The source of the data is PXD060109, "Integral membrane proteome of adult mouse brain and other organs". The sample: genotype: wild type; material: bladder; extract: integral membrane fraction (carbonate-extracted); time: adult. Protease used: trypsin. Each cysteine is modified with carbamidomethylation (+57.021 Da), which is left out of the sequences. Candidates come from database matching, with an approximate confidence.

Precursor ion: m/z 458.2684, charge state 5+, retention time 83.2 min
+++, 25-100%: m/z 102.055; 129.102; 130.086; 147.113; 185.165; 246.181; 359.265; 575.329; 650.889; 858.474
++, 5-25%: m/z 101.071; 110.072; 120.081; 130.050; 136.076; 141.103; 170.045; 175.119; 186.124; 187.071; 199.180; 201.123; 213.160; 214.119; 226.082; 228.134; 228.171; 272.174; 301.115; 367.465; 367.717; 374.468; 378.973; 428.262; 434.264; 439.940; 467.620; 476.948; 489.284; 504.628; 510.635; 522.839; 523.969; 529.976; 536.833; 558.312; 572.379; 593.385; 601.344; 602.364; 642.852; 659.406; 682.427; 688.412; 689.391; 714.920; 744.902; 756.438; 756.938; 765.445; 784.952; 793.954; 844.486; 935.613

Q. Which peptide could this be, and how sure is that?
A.
#1 VKLERPVIHIDQTGENVIVK [near certain]

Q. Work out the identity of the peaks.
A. immonium Q 101.07; immonium E 102.06; immonium H 110.07; y1-H2O 129.10; y1-NH3 130.09; y1 147.11; internal VI-CO 185.17; internal NV-CO 186.12; internal GE 187.07; internal VI 213.16; internal NV 214.12; b2 228.17; y2 246.18; internal GEN 301.12; y3 359.27; b11 3+ 434.26; b12 3+ 476.95; b13 3+ 510.64; b9 2+ 536.83; y5 572.38; b11 2+ 650.89; b12 2+ 714.92; b13-H2O 2+ 756.44; b13-NH3 2+ 756.94; b13 2+ 765.45; b14-H2O 2+ 784.95; b14 2+ 793.95; b15 2+ 858.47; b8 935.61

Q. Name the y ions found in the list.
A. y1, y2, y3 and y5.

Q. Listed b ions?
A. b2, b8, b9, b11, b12, b13, b14 and b15.

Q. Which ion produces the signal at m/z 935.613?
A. The ion at m/z 935.613 is b8, corresponding to the first 8 residues (VKLERPVI), charge 1+.

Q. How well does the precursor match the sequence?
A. Using the theoretical m/z of 458.2685, one obtains an error of -0.2 ppm.